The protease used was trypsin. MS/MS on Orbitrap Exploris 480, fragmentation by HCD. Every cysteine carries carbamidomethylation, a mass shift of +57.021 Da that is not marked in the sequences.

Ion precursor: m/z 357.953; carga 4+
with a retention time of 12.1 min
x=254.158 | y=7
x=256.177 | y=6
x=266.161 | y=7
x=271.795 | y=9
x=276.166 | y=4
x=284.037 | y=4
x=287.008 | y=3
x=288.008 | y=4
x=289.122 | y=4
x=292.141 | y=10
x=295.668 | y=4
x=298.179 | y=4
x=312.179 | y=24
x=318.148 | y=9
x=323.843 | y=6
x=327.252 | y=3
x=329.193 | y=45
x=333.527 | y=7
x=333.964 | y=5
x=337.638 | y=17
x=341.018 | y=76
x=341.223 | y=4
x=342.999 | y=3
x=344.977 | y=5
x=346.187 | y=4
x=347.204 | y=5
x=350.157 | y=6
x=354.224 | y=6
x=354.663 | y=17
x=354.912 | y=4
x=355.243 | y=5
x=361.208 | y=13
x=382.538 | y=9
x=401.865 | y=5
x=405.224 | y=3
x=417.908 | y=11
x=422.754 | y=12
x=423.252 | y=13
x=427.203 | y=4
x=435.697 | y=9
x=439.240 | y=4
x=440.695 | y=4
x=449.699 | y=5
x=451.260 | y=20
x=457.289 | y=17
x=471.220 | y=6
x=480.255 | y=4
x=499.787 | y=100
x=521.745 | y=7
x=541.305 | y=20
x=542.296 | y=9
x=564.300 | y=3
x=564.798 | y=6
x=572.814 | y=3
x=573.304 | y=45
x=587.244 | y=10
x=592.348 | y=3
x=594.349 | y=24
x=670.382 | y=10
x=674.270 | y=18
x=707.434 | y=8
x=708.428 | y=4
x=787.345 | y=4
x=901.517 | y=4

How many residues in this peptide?
Peptide length = 13 residues.

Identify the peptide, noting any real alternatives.
- IGIM[Oxidation]PGHIHKPGR, probability 0.99

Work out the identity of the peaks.
y9^2 at 499.787 | y10^2 at 573.304 | y3 at 329.193 | y5 at 594.349 | y10-64^2 at 541.305 | y8^2 at 451.260 | y4 at 457.289 | y7^2 M+1 at 423.252 | y7^2 at 422.754 | internal PGHIHK at 670.382 | internal PGH at 292.141 | y10^3 at 382.538 | internal GIM[Oxidation] at 318.148 | b10-17^2 at 542.296 | y6 at 707.434 | internal HK at 266.161 | y9^3 at 333.527 | y6^2 at 354.224 | y8 at 901.517 | y12^3 at 439.240 | internal PGHI at 405.224

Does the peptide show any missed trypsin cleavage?
It has none.

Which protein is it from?
Succinate--CoA ligase [ADP-forming] subunit alpha (sucD, Q1D6I8), residues 138 to 150.

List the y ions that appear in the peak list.
y3, y4, y5, y6, y7, y8, y9, y10 and y12.